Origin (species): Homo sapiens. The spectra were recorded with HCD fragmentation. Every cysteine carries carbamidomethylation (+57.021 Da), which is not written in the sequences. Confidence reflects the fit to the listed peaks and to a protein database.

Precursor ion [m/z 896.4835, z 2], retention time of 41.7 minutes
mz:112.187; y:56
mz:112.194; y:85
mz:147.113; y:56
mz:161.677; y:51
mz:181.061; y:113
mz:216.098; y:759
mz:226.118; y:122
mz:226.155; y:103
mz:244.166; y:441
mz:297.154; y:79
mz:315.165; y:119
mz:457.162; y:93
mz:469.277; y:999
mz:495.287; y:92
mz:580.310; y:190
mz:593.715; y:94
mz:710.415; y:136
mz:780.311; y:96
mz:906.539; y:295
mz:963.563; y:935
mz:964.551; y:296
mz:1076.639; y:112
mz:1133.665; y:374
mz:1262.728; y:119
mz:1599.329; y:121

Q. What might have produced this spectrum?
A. SQVSQEGLGPVLQPQPK, probability 0.99

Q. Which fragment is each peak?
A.
ion	m/z
y1	147.113
b2	216.098
internal QP	226.118
y2-H2O	226.155
y2	244.166
b3-H2O	297.154
b3	315.165
y4	469.277
y5-NH3	580.310
y6	710.415
y8	906.539
y9	963.563
y10	1076.639
y11	1133.665
y12	1262.728

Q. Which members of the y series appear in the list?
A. y1, y2, y4, y6, y8, y9, y10, y11 and y12.

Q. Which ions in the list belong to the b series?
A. b2 and b3.

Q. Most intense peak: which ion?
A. The peak at m/z 469.277 is y4: the last 4 residues (PQPK), charge 1+.

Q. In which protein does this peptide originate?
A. HCLS1-associated protein X-1 (HAX1, O00165), residues 189 to 205.